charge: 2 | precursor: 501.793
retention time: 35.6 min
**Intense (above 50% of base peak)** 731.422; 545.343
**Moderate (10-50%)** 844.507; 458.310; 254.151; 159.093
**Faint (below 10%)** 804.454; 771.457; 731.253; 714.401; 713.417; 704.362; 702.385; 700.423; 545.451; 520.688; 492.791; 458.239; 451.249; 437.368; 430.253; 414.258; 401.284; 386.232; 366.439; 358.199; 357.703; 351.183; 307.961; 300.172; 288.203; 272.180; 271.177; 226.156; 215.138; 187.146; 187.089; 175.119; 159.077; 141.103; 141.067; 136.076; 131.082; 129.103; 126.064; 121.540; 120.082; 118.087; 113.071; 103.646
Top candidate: GTLWSGILR, 99%
Calculated monoisotopic mass: 1001.5658 Da
Explained intensity: 81%
Backbone bonds with an ion: 6 of 8
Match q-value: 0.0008
Source protein: Selenocysteine-specific elongation factor (SAMN02745219_02517, A0A1M6J5V9)
Protein positions: 199-207
Measured neutral mass: 1001.571 Da
Peptide ends: one end was not made by the enzyme
Order taken from the database: G1-T2, G6-I7
Labelled peaks:
131.082	a2
141.067	b2-H2O
159.077	b2
159.093	Imm-W
175.119	y1
187.146	int. TL-CO
215.138	int. TL
254.151	b3-H2O
271.177	y2-NH3
288.203	y2
300.172	int. LW
357.703	y6-NH3^2
458.239	b4
458.310	y4
492.791	parent-H2O^2
545.343	y5
713.417	y6-H2O
714.401	y6-NH3
731.422	y6
844.507	y7

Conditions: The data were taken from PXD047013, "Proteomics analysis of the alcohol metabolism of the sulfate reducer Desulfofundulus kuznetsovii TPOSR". The material is from Desulfofundulus sp. TPOSR. Recorded for this sample: strain: TPOSR (DSM 110707); genome: GCF_011393055.1; material: cells; treatment: lactate (20 mM) as electron donor; time: mid-exponential phase. Cleaved with trypsin. MS instrument: Orbitrap Exploris 480 | fragmentation: HCD.